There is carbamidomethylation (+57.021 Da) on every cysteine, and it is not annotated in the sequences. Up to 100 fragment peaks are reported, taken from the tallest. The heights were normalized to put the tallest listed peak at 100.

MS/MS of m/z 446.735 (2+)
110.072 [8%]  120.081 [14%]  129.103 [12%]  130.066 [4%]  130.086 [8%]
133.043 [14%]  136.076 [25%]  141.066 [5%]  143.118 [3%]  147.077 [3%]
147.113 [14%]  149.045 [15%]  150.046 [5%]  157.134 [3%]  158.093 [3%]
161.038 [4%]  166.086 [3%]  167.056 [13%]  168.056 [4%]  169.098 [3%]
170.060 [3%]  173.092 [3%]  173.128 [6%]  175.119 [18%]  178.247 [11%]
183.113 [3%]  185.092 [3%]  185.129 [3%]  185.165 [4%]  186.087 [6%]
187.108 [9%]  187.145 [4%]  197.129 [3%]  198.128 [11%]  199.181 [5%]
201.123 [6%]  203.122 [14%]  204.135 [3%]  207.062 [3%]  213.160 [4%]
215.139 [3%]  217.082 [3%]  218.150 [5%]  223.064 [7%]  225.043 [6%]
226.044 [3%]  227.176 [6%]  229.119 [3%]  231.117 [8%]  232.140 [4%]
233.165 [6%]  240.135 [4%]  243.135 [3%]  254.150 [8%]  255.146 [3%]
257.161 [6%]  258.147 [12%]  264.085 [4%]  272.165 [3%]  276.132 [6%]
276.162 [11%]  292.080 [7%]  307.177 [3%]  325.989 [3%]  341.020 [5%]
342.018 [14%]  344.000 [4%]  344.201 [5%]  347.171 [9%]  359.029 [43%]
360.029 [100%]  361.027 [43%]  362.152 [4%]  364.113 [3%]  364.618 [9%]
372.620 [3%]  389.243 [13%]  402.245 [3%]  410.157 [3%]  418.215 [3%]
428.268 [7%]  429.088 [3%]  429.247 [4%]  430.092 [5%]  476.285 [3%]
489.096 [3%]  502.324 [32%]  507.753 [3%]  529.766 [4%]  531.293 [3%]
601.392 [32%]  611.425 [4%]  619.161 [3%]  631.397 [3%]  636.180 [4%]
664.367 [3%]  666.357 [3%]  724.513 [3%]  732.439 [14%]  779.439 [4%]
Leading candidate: CMVLLEK
Certainty: very strong
Not ruled out: none found
Mods: only the fixed ones
Bond coverage: 5 of 6
Protein's organism: Moorella thermoacetica
Fragment annotation: {"129.103": "y1-H2O", "130.086": "y1-NH3", "133.043": "a1", "147.113": "y1", "258.147": "y2-H2O", "264.085": "a2", "292.080": "b2", "389.243": "y3", "502.324": "y4", "601.392": "y5", "732.439": "y6"}

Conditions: Species of origin: Moorella thermoacetica ATCC 39073. Conditions of this sample: strain: ATCC 39073. Digestion was done with trypsin. MS2 spectra: HCD, acquired on Orbitrap Fusion Lumos.